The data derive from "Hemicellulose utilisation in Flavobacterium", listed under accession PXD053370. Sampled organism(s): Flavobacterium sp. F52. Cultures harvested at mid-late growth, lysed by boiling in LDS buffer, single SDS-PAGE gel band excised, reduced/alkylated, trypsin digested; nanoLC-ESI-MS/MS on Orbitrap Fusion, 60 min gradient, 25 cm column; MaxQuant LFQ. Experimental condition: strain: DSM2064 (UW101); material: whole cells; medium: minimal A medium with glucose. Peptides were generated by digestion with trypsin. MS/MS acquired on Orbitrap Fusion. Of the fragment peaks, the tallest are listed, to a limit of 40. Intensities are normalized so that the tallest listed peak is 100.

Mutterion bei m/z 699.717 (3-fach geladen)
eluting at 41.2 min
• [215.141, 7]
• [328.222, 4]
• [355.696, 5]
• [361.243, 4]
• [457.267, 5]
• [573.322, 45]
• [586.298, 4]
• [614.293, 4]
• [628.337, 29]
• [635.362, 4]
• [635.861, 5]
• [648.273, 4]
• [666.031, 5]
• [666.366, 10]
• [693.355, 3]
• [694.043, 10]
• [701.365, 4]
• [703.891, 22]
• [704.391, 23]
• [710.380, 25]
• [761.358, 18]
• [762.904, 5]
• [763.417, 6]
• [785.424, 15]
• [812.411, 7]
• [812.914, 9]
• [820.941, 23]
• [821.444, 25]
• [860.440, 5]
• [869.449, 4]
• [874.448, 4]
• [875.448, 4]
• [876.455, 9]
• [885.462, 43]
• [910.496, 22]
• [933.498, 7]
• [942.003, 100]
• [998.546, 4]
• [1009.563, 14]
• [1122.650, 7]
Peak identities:
- 361.243: y3+ +TIK
- 573.322: y5+ +PD
- 710.380: y6+ +H
- 355.696: y6++
- 910.496: y8+ +SI
- 1009.563: y9+ +V
- 1122.650: y10+ +L
- 635.362: y11++ +F
- 703.891: y12++ +H
- 785.424: y13++ +Y
- 820.941: y14++ +A
- 885.462: y15++ +E
- 942.003: y16++ +I
- 628.337: y16+++
- 998.546: y17++ +I
- 666.031: y17+++
- 215.141: b2+ +TI
- 328.222: b3+ +I
- 457.267: b4+ +E
- 762.904: b13++
- 693.355: y6-NH3+
- 876.455: y15-H2O++
- 933.498: y16-NH3++
- 694.043: precursor-NH3+++
- 635.861: y11++ isotope
- 666.366: y17+++ isotope
- 704.391: y12++ isotope
- 821.444: y14++ isotope
Peptide: TIIEAYHFLVSIHPDTIK (prob. 99%)
Mods: none; Formula: C99H153N23O27; Cleavages seen: 13 of 17; Measured neutral mass: 2096.129 Da; Stretches of unproven order: S11-I12, P14-D15, T16-K18